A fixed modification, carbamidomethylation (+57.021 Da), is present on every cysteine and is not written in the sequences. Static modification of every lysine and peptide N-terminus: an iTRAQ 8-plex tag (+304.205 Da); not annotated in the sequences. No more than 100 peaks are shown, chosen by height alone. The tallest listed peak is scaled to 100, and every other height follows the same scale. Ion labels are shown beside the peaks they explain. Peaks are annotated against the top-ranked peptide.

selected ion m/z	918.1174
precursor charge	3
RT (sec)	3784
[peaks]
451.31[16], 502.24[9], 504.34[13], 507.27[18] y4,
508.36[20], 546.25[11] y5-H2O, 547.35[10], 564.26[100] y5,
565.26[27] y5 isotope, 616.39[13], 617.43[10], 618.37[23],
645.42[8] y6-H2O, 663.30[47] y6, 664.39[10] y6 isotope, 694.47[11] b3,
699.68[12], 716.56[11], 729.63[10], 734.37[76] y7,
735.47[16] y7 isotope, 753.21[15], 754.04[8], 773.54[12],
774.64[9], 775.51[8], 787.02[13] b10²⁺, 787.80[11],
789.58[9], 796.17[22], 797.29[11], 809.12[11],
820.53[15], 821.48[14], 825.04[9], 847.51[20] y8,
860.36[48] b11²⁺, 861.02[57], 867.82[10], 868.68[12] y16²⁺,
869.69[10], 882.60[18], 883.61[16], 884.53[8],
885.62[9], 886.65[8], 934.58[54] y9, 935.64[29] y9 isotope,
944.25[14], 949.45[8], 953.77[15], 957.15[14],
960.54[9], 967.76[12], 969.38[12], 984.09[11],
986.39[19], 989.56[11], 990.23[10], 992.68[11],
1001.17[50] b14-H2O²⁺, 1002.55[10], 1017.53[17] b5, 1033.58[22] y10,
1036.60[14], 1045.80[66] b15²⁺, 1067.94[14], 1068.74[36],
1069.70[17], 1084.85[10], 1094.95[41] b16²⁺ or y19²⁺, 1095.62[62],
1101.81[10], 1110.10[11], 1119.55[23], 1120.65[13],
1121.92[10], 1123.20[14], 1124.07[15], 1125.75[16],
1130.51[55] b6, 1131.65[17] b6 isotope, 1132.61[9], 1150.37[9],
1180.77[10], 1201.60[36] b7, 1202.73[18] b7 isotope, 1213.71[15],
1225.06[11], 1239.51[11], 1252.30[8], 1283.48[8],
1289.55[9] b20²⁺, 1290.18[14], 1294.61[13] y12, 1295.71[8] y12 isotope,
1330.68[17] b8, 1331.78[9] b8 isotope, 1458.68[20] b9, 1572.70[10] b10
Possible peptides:
#1 FIECYIAEQNM[Oxidation]VSIAVGCATR - high, 99%
Mods: oxidation on M11
Chemical formula: C111[13C]7H190N31[15N]O37S3
Calculated mass: 2751.3337 Da
Matched intensity: 49%
Cleavages seen: 15 of 20
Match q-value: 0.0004
Protein: Transketolase (Tkt, P50137)
Position in protein: 359-379
Order not shown by the fragments: F1-E3, C4-Y5, C18-T20

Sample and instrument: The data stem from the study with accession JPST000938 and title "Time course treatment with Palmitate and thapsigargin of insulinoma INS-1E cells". Source species: Rattus rattus. Recorded for this sample: material: INS-1E insulinoma cells; strain: INS-1E. Protease for the digest: trypsin. Spectra were recorded on LTQ Orbitrap Velos using CID fragmentation. Fragment masses are of low resolution, good to about 0.5 m/z.